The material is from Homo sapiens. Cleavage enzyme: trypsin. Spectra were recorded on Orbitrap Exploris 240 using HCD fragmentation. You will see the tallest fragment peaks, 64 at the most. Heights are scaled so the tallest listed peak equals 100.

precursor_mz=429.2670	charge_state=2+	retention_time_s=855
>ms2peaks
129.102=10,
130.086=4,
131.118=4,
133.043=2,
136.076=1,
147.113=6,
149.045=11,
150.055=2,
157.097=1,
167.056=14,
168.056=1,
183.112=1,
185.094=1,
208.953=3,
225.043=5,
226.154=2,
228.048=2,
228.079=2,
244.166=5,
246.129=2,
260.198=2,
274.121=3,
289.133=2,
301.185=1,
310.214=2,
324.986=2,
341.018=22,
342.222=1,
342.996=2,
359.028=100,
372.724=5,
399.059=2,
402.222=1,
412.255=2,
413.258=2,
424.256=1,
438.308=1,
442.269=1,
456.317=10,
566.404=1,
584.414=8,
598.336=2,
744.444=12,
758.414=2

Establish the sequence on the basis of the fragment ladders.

Precursor m/z 429.2670, charge 2+, neutral mass 856.519 Da.

The y series is read from the C-terminus and starts from water plus a proton (19.018):
y1 147.113: +128.095 = K
y2 260.198: +113.085 = L/I
y4 456.317: +196.119 = tentatively P + V, order unknown
y5 584.414: +128.097 = K
y6 744.444: +160.030 = C(+57.02)
The gap from the last y ion to the whole peptide (MH+) is 113.08, which corresponds to L/I

Take a proton (1.007) as the start and read the b series from the N-terminus:
b2 274.121: +273.114 = tentatively C(+57.02) + L/I, or S + W, order unknown
b3 402.222: +128.101 = K
b5 598.336: +196.114 = tentatively P + V, order unknown
Mass difference, last b ion to MH+ minus H2O: 241.18 = tentatively K + L/I, order unknown

Partial sequence: LC[+57.0215]K(196.114 Da)LK. Any L could be I.

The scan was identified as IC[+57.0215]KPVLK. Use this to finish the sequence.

- PV: calculated 196.121, observed 196.114
Its calculated mass is 856.520 Da, and the precursor gives 856.519.

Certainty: 0.98
What each peak is: y1-H2O 129.10, y1-NH3 130.09, immonium C(cam) 133.04, y1 147.11, a2 246.13, y2 260.20, b2 274.12, int PVL 310.21, y6^2 372.72, b3 402.22, y4-H2O 438.31, y4 456.32, y5 584.41, b5 598.34, y6 744.44